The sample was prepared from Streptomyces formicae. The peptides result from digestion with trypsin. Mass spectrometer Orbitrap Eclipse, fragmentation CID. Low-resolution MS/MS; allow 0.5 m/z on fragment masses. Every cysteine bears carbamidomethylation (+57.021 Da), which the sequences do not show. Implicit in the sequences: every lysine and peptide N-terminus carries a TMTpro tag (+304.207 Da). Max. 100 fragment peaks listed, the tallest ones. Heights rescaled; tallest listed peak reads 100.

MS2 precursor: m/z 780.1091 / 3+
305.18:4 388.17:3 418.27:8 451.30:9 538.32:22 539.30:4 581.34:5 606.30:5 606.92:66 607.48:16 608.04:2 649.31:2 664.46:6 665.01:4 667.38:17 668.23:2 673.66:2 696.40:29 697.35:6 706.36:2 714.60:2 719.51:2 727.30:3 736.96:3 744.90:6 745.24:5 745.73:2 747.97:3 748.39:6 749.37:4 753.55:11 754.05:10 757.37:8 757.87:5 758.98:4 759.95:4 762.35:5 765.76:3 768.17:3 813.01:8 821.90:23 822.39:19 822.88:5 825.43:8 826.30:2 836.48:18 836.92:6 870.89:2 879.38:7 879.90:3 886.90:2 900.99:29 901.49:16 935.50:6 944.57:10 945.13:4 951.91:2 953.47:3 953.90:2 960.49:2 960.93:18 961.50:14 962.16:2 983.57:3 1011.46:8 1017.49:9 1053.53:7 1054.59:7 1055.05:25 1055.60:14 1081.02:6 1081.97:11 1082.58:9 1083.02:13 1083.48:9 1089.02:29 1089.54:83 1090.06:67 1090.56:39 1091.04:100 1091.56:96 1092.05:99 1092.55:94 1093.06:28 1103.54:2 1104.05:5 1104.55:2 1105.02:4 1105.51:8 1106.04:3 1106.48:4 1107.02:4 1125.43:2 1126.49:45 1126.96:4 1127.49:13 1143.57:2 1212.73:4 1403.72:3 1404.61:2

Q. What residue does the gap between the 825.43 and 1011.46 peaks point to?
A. Gap 186.03: tryptophan (W), residue mass 186.08.

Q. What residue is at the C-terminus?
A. Lysine (K)

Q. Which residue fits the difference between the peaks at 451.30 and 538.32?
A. The peaks are 87.02 apart, matching serine (S) with residue mass 87.03.

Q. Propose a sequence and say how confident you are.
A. LYDEWDKLESK - confident

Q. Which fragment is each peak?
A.
451.30,y1
538.32,y2
667.38,y3
1212.73,y5
606.92,y5++
664.46,y6++
757.37,y7++
821.90,y8++
960.93,y10++
418.27,b1
581.34,b2
696.40,b3
825.43,b4
1011.46,b5
1126.49,b6
836.48,b8++
900.99,b9++
944.57,b10++
539.30,y2 isotope
668.23,y3 isotope
697.35,b3 isotope
826.30,b4 isotope

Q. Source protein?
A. Lysine--tRNA ligase (lysS, A0A291QD73), residues 377 to 387.

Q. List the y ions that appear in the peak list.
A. y1, y2, y3, y5, y6, y7, y8 and y10.

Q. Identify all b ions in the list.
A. b1, b2, b3, b4, b5, b6, b8, b9 and b10.